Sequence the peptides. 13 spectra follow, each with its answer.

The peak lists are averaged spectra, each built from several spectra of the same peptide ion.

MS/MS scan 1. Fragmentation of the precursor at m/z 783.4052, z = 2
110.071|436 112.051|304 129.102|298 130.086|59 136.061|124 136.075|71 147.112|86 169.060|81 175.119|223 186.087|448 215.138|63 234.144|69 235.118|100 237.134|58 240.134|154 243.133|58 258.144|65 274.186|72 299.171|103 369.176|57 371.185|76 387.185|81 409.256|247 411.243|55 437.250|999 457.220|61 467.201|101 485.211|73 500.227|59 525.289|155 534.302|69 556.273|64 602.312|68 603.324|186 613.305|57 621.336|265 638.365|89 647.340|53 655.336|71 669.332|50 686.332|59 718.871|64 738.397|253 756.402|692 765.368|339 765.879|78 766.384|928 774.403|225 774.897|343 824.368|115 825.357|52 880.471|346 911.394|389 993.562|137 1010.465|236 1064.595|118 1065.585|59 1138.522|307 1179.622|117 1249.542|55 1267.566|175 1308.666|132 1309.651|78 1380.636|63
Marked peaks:
* 175.119 = y1
* 274.186 = y2
* 411.243 = y3
* 525.289 = y4
* 638.365 = y5
* 880.471 = y7
* 993.562 = y8
* 1064.595 = y9
* 1179.622 = y10
* 1308.666 = y11
* 718.871 = y12 2+
* 258.144 = b2
* 387.185 = b3
* 686.332 = b6
* 621.336 = y5-NH3
* 240.134 = b2-H2O
* 369.176 = b3-H2O
* 911.394 = b8-NH3
* 1138.522 = b10-NH3
* 774.403 = precursor-H2O 2+
* 774.897 = precursor-NH3 2+
* 299.171 = internal AIN
* 110.071 = imm(H)
* 1065.585 = y9 iso1
* 1309.651 = y11 iso1
Putative peptide: EKEDAINQINHVR - confident, 99%
Protein's organism: Escherichia coli

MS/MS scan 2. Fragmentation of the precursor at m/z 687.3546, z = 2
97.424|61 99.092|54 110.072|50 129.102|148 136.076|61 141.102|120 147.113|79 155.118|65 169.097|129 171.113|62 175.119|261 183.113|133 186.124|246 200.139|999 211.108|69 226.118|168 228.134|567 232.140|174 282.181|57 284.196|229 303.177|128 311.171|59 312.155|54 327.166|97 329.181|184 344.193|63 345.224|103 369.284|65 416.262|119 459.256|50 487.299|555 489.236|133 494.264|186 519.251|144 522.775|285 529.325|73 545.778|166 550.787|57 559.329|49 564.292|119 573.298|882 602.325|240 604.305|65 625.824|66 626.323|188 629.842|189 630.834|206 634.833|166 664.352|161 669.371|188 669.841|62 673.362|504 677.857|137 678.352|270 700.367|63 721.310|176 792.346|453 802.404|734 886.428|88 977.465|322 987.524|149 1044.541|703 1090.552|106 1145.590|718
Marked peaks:
* 175.119 = y1
* 232.140 = y2
* 345.224 = y3
* 416.262 = y4
* 487.299 = y5
* 602.325 = y6
* 673.362 = y7
* 802.404 = y8
* 228.134 = b2
* 329.181 = b3
* 211.108 = b2-NH3
* 311.171 = b3-H2O
* 312.155 = b3-NH3
* 200.139 = a2
* 678.352 = precursor-H2O 2+
Putative peptide: NLTGK[Carboxymethyl]EADAALGR - confident, 99%
Protein's organism: Escherichia coli

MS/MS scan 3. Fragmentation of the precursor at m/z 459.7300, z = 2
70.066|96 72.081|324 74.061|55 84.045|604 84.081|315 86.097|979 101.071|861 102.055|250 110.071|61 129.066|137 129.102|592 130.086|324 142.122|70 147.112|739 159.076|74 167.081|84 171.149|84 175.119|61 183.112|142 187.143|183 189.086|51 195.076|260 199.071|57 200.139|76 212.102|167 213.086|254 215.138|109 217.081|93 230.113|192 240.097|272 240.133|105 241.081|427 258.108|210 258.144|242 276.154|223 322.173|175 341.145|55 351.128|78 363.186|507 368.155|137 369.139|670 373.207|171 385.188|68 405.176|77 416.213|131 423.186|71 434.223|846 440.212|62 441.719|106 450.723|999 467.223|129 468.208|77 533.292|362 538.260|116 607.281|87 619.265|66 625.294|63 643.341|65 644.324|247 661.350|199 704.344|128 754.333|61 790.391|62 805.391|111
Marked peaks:
* 147.112 = y1
* 276.154 = y2
* 363.186 = y3
* 434.223 = y4
* 533.292 = y5
* 661.350 = y6
* 790.391 = y7
* 258.108 = b2
* 129.102 = y1-H2O
* 130.086 = y1-NH3
* 258.144 = y2-H2O
* 416.213 = y4-H2O
* 643.341 = y6-H2O
* 644.324 = y6-NH3
* 322.173 = y6-H2O 2+
* 240.097 = b2-H2O
* 241.081 = b2-NH3
* 368.155 = b3-H2O
* 369.139 = b3-NH3
* 467.223 = b4-H2O
* 468.208 = b4-NH3
* 538.260 = b5-H2O
* 625.294 = b6-H2O
* 754.333 = b7-H2O
* 101.071 = a1
* 230.113 = a2
* 450.723 = precursor-H2O 2+
* 159.076 = internal AS
* 189.086 = internal SE-CO
* 199.071 = internal SE-H2O
* 217.081 = internal SE
* 72.081 = imm(V)
* 84.045 = imm(E-H2O)
* 84.081 = imm(K-NH3)
* 102.055 = imm(E)
Putative peptide: QEQVASEK - confident, 99%
Protein's organism: Escherichia coli

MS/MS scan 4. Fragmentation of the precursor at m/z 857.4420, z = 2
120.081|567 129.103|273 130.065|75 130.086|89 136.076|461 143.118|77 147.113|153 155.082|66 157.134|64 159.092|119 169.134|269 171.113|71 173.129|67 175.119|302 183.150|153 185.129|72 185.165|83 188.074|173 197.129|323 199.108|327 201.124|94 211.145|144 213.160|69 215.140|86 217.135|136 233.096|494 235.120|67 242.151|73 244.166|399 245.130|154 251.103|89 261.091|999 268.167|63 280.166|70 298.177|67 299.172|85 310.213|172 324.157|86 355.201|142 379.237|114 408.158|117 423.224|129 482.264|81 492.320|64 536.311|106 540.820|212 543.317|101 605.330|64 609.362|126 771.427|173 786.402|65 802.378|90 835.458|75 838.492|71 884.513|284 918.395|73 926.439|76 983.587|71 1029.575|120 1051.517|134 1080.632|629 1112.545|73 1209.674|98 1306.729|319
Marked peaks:
* 147.113 = y1
* 244.166 = y2
* 543.317 = y5
* 771.427 = y7
* 884.513 = y8
* 983.587 = y9
* 1080.632 = y10
* 540.820 = y10 2+
* 1209.674 = y11
* 1306.729 = y12
* 261.091 = b2
* 408.158 = b3
* 129.103 = y1-H2O
* 130.086 = y1-NH3
* 355.201 = y3-H2O
* 233.096 = a2
* 143.118 = internal AV-CO
* 157.134 = internal IA-CO
* 169.134 = internal PV-CO
* 171.113 = internal AV
* 185.129 = internal IA
* 185.165 = internal VI-CO
* 197.129 = internal PV
* 213.160 = internal VI
* 217.135 = internal FP-CO
* 245.130 = internal FP
* 310.213 = internal PVI
* 324.157 = internal PEP
* 423.224 = internal PEPV
* 536.311 = internal PEPVI
* 609.362 = internal PVIS[Formyl]IA
* 120.081 = imm(F)
Putative peptide: MEFPEPVIS[Formyl]IAVEPK - confident, 99%
Protein's organism: Escherichia coli

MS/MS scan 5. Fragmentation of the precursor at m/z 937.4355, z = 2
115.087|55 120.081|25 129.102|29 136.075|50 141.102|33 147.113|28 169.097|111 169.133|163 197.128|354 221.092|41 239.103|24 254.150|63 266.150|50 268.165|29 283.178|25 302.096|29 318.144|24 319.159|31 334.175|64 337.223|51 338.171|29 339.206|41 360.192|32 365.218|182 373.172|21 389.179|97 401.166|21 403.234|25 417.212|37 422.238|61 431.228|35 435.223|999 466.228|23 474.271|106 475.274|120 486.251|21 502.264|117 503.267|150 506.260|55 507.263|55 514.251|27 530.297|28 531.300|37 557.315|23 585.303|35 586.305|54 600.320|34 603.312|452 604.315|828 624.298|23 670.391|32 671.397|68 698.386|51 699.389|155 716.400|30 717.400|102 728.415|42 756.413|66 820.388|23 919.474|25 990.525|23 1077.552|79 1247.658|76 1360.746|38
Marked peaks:
* 147.113 = y1
* 319.159 = y3
* 466.228 = y4
* 624.298 = y6
* 820.388 = y15 2+
* 129.102 = y1-H2O
* 120.081 = imm(F)
Putative peptide: FSLGNMDDKELSAFGDK - fairly confident, 90%
Protein's organism: Escherichia coli

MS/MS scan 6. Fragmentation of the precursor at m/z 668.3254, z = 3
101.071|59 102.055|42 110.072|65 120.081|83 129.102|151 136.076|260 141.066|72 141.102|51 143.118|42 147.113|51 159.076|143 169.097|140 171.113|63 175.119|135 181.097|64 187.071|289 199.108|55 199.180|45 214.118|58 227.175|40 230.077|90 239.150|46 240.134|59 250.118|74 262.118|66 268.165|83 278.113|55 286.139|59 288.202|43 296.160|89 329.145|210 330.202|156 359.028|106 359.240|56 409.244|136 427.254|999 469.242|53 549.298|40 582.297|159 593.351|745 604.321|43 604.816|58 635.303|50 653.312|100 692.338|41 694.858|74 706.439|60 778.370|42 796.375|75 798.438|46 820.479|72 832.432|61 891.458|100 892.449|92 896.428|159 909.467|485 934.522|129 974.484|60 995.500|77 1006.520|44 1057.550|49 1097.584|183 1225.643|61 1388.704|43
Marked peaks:
* 175.119 = y1
* 288.202 = y2
* 359.240 = y3
* 593.351 = y5
* 706.439 = y6
* 820.479 = y7
* 934.522 = y8
* 1097.584 = y9
* 549.298 = y9 2+
* 1225.643 = y10
* 1388.704 = y11
* 694.858 = y11 2+
* 187.071 = b2
* 286.139 = b3
* 604.816 = y10-NH3 2+
* 159.076 = a2
* 101.071 = imm(Q)
* 102.055 = imm(E)
* 110.072 = imm(H)
* 136.076 = imm(Y)
Putative peptide: GEVN[Deamidated]DVYQYNNIPHALR - confident, 98%

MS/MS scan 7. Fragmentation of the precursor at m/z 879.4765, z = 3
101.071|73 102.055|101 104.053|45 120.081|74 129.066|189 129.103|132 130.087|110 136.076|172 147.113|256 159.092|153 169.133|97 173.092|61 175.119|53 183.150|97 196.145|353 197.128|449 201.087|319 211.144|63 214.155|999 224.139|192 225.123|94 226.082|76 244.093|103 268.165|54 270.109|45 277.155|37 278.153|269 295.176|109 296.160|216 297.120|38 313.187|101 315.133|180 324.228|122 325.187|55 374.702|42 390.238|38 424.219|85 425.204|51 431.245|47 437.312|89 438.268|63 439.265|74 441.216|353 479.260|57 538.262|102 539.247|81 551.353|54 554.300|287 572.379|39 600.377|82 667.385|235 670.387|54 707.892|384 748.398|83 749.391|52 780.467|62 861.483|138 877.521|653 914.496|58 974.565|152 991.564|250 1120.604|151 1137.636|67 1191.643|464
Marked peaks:
* 147.113 = y1
* 278.153 = y2
* 441.216 = y3
* 554.300 = y4
* 667.385 = y5
* 780.467 = y6
* 877.521 = y7
* 439.265 = y7 2+
* 991.564 = y8
* 1120.604 = y9
* 1191.643 = y10
* 129.103 = y1-H2O
* 130.087 = y1-NH3
* 707.892 = y12-H2O 2+
* 297.120 = internal AEN-H2O
* 313.187 = internal QIA
* 315.133 = internal AEN
* 324.228 = internal PIL
* 325.187 = internal NPI
* 390.238 = internal LLY
* 437.312 = internal PILL
* 438.268 = internal NPIL
* 600.377 = internal PILLY
* 101.071 = imm(Q)
* 102.055 = imm(E)
* 104.053 = imm(M)
* 136.076 = imm(Y)
Putative peptide: M[Oxidation]STTIEKIQRQIAENPILLYMK - fairly confident, 90%
Protein's organism: Escherichia coli

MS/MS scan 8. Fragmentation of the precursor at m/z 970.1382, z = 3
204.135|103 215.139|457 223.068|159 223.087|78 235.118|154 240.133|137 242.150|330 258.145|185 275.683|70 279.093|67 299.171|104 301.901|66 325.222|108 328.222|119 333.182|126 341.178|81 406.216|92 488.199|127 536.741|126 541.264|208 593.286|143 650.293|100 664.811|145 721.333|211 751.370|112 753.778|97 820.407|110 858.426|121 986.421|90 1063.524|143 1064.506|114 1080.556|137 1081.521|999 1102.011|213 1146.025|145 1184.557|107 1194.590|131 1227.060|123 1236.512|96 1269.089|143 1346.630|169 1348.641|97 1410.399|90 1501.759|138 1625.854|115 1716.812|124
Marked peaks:
* 204.135 = y2
* 333.182 = y3
* 650.293 = y6
* 721.333 = y7
* 820.407 = y8
* 1081.521 = y10
* 541.264 = y10 2+
* 1501.759 = y13
* 751.370 = y13 2+
* 1716.812 = y15
* 1102.011 = y20 2+
* 1227.060 = y22 2+
* 215.139 = b2
* 328.222 = b3
* 1063.524 = y10-H2O
* 1064.506 = y10-NH3
* 240.133 = internal VAS-H2O
* 242.150 = internal LQ
* 258.145 = internal VAS
Putative peptide: TLLQYSPSSTNSQPWHF[Deamidated]IVASTEEGK - fairly confident, 90%
Protein's organism: Escherichia coli

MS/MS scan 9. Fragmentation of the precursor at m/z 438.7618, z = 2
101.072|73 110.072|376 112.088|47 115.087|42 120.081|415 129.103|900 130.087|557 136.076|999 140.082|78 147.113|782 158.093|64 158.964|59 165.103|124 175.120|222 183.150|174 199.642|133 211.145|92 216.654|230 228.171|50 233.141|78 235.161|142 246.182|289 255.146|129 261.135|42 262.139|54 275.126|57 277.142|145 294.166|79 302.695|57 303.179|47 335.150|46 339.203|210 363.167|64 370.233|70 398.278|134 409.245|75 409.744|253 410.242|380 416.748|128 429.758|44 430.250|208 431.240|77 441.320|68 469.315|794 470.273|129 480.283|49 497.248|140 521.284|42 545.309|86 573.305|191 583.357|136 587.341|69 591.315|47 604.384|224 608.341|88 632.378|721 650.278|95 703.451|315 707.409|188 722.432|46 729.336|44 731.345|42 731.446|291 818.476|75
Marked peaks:
* 175.120 = y1
* 470.273 = y4
* 583.357 = y5
* 370.233 = y6 2+
* 294.166 = b2
* 303.179 = b5 2+
* 158.093 = y1-NH3
* 255.146 = y2-NH3
* 722.432 = y6-NH3
* 277.142 = b2-NH3
* 587.341 = b5-H2O
* 429.758 = precursor-H2O 2+
* 430.250 = precursor-NH3 2+
* 110.072 = imm(H)
* 112.088 = imm(R-NH3)
Putative peptide: HRLPTPR - fairly confident, 90%
Protein's organism: Escherichia coli

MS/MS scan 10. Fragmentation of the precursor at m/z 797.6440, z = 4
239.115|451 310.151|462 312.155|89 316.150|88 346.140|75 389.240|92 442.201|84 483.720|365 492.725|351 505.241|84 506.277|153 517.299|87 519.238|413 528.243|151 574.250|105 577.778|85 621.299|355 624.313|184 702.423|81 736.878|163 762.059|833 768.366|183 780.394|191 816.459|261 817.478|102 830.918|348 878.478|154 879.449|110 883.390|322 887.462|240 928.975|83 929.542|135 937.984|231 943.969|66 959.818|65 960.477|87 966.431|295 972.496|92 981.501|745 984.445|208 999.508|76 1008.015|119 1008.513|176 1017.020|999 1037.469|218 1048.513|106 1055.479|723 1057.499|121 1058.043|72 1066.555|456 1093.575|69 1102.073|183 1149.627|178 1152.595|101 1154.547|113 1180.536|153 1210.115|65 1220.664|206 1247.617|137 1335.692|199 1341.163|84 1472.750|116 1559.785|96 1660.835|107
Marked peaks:
* 389.240 = y3
* 517.299 = y4
* 239.115 = b2
* 310.151 = b3
* 506.277 = b5
* 621.299 = b6
* 768.366 = b7
* 883.390 = b8
* 442.201 = b8 2+
* 984.445 = b9
* 492.725 = b9 2+
* 1055.479 = b10
* 528.243 = b10 2+
* 1154.547 = b11
* 577.778 = b11 2+
* 1008.513 = y18-H2O 2+
* 1058.043 = y19-H2O 2+
* 966.431 = b9-H2O
* 483.720 = b9-H2O 2+
* 1037.469 = b10-H2O
* 519.238 = b10-H2O 2+
* 312.155 = internal PVD
* 574.250 = internal PVDFD
Putative peptide: THAPVDFDTAVASTITSHDAGYINK[Carboxymethyl]QLEK - fairly confident, 90%
Protein's organism: Escherichia coli

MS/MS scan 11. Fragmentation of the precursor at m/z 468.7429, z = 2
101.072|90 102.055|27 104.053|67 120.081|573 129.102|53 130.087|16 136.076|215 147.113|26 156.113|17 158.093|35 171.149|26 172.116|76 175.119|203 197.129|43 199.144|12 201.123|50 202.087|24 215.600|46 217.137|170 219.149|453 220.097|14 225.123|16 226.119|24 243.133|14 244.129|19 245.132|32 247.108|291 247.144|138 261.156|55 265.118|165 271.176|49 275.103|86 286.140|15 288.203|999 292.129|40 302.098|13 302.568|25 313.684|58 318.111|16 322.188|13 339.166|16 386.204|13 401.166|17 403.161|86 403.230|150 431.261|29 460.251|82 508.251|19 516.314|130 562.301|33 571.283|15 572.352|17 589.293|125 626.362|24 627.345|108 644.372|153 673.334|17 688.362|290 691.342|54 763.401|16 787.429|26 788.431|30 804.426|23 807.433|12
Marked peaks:
* 175.119 = y1
* 288.203 = y2
* 403.230 = y3
* 516.314 = y4
* 644.372 = y5
* 807.433 = y6
* 158.093 = y1-NH3
* 271.176 = y2-NH3
* 386.204 = y3-NH3
* 626.362 = y5-H2O
* 627.345 = y5-NH3
* 313.684 = y5-H2O 2+
* 275.103 = b2-H2O
* 403.161 = b3-H2O
* 102.055 = a1
* 265.118 = a2
* 292.129 = internal YQ
* 101.072 = imm(Q)
* 136.076 = imm(Y)
Putative peptide: EYQLDIR - confident, 99%

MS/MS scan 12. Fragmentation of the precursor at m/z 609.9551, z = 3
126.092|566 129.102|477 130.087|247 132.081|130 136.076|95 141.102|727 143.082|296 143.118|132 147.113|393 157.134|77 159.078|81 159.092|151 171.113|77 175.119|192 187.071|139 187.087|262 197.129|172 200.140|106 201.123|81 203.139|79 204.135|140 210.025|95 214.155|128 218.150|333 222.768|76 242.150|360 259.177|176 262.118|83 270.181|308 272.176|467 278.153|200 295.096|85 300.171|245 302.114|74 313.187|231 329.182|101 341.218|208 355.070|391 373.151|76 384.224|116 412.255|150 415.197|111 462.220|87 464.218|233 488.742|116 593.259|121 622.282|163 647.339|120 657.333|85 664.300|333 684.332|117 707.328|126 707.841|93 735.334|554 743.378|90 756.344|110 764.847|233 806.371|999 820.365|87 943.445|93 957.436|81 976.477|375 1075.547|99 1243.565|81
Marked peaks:
* 147.113 = y1
* 218.150 = y2
* 462.220 = y4
* 820.365 = y7
* 957.436 = y8
* 1243.565 = y11
* 622.282 = y11 2+
* 707.328 = y13 2+
* 764.847 = y14 2+
* 300.171 = b2
* 415.197 = b3
* 743.378 = b7
* 129.102 = y1-H2O
* 130.087 = y1-NH3
* 200.140 = y2-H2O
* 201.123 = y2-NH3
* 329.182 = y3-H2O
* 272.176 = a2
* 373.151 = internal WDA
* 159.092 = imm(W)
* 707.841 = y13 2+ iso1
Putative peptide: LWDAVTGQHDKDDQ[Deamidated]AK - confident, 99%
Protein's organism: Escherichia coli

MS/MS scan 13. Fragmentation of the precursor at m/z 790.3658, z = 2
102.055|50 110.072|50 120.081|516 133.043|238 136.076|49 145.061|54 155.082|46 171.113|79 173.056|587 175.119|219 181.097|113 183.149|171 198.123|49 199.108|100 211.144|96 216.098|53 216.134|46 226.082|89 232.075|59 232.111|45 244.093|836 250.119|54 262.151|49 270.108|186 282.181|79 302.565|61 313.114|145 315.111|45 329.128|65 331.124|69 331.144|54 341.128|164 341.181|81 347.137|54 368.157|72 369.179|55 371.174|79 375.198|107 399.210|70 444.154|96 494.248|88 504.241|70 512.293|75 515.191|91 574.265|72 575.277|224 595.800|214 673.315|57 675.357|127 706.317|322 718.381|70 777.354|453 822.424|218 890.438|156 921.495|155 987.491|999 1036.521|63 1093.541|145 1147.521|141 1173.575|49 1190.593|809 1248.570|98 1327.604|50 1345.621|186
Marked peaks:
* 175.119 = y1
* 375.198 = y3
* 504.241 = y4
* 575.277 = y5
* 706.317 = y6
* 777.354 = y7
* 890.438 = y8
* 987.491 = y9
* 494.248 = y9 2+
* 1147.521 = y10
* 574.265 = y10 2+
* 1248.570 = y11
* 1345.621 = y12
* 673.315 = y12 2+
* 1327.604 = y12-H2O
* 282.181 = internal PLA
* 371.174 = internal C[Carbamidomethyl]PL
* 102.055 = imm(E)
* 120.081 = imm(F)
* 133.043 = imm(C(cam))
Putative peptide: SFPTC[Carbamidomethyl]PLAMAEAER - confident, 99%
Protein's organism: Escherichia coli

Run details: Species sampled: Escherichia coli. Fragment ions were generated by HCD.